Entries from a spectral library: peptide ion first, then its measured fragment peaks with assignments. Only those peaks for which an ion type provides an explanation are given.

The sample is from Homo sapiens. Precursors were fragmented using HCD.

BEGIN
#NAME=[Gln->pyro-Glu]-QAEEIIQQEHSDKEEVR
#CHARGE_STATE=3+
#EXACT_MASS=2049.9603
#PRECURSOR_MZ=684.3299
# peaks
110.0715 / 4 = Imm-H
155.0818 / 18 = a2
175.1193 / 21 = y1
183.0774 / 24 = b2
241.0821 / 71 = EE-18 internal
242.1500 / 11 = IQ internal
259.0933 / 63 = EE internal
274.1883 / 55 = y2
284.1251 / 5 = a3
312.1207 / 43 = b3
372.1755 / 5 = EEI internal
403.2324 / 17 = y3
423.1516 / 16 = b4-18
441.1635 / 73 = b4
500.2480 / 17 = y8(2+)
526.2530 / 14 = a5
532.2731 / 7 = y4
554.2469 / 18 = b5
619.7931 / 18 = y10-18(2+)
620.2901 / 25 = y10-17(2+)
628.7994 / 17 = y10(2+)
660.3699 / 37 = y5
692.8242 / 23 = y11(2+)
740.3676 / 5 = y12-18(2+)
740.8630 / 11 = y12-17(2+)
741.3676 / 11 = y12-17(2+) M+1
749.3696 / 100 = y12(2+)
775.3941 / 17 = y6
805.9122 / 25 = y13(2+)
861.9229 / 7 = y14-17(2+)
862.4305 / 32 = y7
870.4236 / 5 = y14(2+)
981.4681 / 4 = y8-18
982.4700 / 5 = y8-17
999.4803 / 27 = y8
1128.5337 / 15 = y9
1256.5757 / 6 = y10
END
P(correct): 99%